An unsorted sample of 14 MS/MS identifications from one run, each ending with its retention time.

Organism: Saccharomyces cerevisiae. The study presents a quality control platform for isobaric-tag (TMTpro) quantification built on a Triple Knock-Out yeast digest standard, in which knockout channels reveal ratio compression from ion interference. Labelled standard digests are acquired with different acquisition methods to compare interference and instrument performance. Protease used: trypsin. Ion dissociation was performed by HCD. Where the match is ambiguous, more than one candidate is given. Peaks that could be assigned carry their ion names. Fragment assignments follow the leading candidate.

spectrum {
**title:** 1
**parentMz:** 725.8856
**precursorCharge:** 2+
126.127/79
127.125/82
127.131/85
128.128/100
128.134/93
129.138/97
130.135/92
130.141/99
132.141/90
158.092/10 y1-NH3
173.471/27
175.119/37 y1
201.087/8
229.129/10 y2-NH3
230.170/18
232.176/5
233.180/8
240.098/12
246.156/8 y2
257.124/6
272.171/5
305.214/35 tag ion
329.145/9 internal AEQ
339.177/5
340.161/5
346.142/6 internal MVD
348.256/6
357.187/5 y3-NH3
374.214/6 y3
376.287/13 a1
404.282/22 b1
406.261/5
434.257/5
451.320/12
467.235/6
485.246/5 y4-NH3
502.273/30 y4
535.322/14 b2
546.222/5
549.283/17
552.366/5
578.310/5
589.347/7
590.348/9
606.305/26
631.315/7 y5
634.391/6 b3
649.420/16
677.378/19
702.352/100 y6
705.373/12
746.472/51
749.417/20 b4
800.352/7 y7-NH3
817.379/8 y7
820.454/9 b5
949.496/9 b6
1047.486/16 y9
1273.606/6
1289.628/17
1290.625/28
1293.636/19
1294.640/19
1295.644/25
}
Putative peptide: [+304.2054]-VMVDAEQQAR
Estimated confidence: 0.99
Eluted at 6.4 min

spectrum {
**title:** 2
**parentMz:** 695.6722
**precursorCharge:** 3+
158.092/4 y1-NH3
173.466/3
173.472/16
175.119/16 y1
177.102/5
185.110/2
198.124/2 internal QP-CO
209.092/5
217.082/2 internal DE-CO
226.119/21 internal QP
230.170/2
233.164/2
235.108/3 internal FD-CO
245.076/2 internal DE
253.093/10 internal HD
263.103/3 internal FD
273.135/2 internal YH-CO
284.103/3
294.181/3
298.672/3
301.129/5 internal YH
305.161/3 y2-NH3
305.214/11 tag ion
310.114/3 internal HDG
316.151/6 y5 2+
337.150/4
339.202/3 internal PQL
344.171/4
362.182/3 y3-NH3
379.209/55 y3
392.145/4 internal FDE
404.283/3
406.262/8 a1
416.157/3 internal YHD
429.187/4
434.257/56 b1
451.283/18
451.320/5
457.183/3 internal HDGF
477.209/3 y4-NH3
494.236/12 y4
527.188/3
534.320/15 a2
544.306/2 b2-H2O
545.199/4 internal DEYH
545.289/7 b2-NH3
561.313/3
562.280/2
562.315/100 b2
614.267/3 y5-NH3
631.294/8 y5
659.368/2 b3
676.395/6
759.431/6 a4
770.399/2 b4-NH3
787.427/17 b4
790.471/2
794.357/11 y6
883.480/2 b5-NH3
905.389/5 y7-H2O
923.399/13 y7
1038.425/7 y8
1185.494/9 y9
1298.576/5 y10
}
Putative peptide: [+304.2054]-EQPQLFDEYHDGFR
Estimated confidence: 0.99
Eluted at 17.9 min

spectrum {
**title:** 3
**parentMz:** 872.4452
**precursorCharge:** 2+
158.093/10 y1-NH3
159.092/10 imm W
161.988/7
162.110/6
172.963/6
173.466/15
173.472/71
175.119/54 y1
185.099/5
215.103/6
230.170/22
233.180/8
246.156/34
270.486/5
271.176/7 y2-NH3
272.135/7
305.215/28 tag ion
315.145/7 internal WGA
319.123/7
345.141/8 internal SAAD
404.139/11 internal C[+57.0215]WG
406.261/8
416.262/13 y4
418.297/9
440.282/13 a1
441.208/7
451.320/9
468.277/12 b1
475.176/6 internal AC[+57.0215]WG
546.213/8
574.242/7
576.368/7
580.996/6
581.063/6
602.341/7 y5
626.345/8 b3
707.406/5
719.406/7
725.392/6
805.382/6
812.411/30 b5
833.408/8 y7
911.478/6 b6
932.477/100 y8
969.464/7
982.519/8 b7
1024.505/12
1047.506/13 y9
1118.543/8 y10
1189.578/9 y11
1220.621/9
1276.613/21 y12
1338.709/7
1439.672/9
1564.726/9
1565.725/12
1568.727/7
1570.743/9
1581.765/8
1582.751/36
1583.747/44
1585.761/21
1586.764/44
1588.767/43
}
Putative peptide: [+304.2054]-YSAADVAC[+57.0215]WGALR
Estimated confidence: 0.99
Eluted at 24.8 min

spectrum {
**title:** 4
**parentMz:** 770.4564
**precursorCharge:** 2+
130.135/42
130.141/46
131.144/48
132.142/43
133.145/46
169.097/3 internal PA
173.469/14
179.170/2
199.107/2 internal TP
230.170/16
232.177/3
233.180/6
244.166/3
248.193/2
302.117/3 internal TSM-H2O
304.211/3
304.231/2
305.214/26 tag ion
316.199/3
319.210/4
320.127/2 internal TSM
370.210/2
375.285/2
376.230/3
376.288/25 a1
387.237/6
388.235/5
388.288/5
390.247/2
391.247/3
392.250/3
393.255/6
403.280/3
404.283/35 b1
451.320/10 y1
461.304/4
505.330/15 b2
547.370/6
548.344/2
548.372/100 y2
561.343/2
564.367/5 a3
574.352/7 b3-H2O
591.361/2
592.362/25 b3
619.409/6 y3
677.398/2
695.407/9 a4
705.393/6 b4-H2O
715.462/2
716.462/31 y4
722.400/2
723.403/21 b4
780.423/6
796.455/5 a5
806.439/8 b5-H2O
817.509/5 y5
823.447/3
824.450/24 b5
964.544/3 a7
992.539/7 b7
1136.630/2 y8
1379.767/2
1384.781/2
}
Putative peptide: [+304.2054]-VTSMTPAPK[+304.2054]
Estimated confidence: 0.99
Eluted at 10.8 min

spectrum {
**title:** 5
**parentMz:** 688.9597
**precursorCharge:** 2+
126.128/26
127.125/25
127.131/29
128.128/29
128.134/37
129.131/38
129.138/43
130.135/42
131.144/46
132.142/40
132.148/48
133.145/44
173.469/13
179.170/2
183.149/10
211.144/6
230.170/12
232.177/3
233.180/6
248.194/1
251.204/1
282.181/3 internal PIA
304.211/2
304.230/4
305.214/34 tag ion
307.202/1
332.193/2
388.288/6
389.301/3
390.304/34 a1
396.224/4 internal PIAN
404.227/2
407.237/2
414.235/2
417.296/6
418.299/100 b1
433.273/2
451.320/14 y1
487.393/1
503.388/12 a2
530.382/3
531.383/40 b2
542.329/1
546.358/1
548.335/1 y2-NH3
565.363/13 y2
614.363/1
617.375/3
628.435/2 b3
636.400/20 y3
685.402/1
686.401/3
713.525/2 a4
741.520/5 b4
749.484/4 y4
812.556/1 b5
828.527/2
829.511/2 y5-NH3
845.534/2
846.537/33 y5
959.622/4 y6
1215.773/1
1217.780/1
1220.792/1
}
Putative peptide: [+304.2054]-LIPIANK[+304.2054]
Estimated confidence: 0.99
Eluted at 24.6 min

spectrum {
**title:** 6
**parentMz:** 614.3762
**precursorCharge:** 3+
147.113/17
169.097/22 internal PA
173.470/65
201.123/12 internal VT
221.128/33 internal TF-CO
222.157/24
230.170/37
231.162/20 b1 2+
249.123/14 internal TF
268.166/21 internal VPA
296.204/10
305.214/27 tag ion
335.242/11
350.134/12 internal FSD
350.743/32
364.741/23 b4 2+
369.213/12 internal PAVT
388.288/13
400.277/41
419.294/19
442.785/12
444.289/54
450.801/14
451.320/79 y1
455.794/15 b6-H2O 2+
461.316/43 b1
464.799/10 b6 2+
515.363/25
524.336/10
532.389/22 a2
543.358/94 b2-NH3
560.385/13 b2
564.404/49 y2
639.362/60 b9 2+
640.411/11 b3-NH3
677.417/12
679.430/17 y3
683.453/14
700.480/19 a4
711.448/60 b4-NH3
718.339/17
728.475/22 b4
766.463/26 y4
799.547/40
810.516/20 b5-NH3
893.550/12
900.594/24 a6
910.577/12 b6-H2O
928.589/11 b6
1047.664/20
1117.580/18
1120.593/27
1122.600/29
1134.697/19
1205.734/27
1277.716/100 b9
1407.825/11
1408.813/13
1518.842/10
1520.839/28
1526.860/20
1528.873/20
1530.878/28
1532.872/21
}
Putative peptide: [+304.2054]-RVPAVTFSDLK[+304.2054]
Estimated confidence: 0.99
Eluted at 22.5 min

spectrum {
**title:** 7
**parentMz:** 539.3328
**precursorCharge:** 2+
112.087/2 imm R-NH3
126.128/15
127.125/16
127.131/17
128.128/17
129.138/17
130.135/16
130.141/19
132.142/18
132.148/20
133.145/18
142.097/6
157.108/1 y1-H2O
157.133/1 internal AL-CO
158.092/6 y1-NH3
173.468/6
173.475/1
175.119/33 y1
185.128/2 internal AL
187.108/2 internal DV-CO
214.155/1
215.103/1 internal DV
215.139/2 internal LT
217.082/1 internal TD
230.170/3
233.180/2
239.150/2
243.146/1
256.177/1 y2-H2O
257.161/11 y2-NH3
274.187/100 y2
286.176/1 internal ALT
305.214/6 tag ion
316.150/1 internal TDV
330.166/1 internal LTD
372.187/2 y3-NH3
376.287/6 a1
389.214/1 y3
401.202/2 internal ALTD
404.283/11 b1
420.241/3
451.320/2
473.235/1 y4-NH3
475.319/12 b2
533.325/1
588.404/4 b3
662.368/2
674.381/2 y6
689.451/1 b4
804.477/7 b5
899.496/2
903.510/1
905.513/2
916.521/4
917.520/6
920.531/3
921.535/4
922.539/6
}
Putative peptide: [+304.2054]-VALTDVR
Estimated confidence: 0.99
Eluted at 9.2 min

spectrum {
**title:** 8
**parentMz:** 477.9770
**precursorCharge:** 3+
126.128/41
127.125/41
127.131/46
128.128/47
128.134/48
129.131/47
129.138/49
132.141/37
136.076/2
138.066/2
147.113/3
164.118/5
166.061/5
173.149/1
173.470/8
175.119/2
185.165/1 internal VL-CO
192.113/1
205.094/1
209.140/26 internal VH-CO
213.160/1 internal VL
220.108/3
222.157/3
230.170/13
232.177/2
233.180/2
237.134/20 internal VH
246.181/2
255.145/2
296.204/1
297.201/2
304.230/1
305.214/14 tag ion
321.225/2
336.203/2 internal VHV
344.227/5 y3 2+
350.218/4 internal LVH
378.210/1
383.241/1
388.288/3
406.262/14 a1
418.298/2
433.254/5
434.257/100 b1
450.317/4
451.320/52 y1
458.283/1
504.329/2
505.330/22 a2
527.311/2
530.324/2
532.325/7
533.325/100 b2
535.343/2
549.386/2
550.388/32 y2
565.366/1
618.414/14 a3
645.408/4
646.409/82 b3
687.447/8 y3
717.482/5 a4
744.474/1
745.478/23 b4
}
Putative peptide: [+304.2054]-EVLVHVK[+304.2054]
Estimated confidence: 0.99
Eluted at 10.9 min

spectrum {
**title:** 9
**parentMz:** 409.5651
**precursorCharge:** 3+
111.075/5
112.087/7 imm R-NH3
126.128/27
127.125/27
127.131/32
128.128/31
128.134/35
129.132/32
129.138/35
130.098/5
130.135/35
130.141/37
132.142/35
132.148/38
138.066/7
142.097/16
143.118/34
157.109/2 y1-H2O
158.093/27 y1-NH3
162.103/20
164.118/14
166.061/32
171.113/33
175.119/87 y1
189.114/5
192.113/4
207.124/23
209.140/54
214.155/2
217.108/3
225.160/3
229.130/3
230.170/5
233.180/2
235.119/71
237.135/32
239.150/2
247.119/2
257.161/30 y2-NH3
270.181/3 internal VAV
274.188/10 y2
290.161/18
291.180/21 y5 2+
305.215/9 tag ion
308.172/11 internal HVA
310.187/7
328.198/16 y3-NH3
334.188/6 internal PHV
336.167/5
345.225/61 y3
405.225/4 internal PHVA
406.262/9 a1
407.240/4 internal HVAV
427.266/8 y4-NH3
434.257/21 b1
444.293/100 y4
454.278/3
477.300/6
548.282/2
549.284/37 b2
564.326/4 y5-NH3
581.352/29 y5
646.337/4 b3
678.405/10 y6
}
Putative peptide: [+304.2054]-EDPHVAVR
Estimated confidence: 0.99
Eluted at 3.7 min

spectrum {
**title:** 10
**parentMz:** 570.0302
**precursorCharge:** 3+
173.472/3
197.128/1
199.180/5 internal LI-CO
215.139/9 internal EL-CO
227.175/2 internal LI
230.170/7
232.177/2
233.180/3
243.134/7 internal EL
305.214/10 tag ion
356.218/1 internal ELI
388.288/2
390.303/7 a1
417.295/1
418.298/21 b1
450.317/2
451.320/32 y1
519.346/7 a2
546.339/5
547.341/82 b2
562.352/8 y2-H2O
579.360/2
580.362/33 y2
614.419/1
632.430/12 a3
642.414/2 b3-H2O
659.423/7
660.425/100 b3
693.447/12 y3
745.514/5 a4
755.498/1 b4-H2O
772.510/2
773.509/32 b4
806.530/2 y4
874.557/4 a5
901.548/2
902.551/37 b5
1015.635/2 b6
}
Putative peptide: [+304.2054]-LELIELLEK[+304.2054]
Estimated confidence: 0.99
Eluted at 38.8 min

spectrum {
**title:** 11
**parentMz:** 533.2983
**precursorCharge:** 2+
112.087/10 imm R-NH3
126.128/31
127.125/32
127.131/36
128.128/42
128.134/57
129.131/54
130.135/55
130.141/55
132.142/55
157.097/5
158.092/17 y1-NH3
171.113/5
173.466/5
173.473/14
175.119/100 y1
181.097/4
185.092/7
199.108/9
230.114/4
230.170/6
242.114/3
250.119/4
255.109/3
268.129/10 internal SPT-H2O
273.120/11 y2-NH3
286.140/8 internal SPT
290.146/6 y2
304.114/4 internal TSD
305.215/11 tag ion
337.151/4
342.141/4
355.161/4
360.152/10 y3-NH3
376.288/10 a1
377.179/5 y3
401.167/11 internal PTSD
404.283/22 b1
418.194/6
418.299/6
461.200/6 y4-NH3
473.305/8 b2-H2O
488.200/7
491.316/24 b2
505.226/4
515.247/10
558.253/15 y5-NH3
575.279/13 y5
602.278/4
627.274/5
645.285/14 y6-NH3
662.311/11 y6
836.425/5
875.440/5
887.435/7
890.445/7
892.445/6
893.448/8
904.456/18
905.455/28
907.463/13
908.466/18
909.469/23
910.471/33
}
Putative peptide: [+304.2054]-VSPTSDR
Estimated confidence: 0.99
Eluted at 3.4 min

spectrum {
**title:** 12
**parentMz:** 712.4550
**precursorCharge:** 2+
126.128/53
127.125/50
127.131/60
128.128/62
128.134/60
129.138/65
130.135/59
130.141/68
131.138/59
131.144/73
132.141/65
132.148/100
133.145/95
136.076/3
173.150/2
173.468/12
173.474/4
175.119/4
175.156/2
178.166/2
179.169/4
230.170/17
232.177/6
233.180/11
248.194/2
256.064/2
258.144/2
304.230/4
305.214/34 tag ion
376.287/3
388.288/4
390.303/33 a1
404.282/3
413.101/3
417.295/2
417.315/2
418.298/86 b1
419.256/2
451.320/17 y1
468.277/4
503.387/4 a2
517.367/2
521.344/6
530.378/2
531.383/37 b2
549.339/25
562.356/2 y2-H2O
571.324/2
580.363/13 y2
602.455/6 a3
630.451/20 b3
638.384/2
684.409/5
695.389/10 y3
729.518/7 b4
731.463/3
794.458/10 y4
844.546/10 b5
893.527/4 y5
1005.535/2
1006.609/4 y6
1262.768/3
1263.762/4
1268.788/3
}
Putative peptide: [+304.2054]-LLVVDEK[+304.2054]
Estimated confidence: 0.90
Close rivals: [+304.2054]-LIVVDEK[+304.2054] (0.10)
Eluted at 23.4 min

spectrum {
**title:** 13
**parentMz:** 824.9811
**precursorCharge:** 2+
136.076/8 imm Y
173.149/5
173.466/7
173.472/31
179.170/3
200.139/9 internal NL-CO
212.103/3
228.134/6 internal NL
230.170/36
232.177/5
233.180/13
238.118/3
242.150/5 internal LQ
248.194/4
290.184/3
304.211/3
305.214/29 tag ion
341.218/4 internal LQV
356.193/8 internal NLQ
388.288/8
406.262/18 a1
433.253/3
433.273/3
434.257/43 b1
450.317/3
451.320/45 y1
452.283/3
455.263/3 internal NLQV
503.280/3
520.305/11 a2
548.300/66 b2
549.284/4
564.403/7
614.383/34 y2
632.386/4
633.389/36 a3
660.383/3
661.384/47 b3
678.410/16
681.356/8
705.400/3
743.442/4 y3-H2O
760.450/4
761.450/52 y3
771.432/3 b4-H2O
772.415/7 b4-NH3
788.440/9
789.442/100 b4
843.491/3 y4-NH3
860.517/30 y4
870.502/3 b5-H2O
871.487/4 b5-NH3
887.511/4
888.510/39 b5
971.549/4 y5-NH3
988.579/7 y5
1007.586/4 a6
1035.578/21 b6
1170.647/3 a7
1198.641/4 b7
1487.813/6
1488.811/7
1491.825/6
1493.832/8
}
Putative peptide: [+304.2054]-ENLQVFYK[+304.2054]
Estimated confidence: 0.99
Eluted at 22.6 min

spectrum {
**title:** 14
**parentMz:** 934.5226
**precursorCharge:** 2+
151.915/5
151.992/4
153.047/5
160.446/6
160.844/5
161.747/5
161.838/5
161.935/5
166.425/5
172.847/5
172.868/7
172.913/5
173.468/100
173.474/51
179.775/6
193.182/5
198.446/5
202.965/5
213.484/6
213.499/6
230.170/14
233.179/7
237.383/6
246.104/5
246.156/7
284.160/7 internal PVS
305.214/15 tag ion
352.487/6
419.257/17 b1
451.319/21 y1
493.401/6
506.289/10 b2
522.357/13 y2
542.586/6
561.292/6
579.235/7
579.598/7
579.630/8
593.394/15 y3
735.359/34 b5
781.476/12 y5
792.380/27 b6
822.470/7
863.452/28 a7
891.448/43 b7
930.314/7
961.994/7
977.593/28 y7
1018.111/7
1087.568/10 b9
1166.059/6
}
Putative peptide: [+304.2054]-NSGGDGVPVSTAAK[+304.2054]
Estimated confidence: 0.99
Eluted at 6.8 min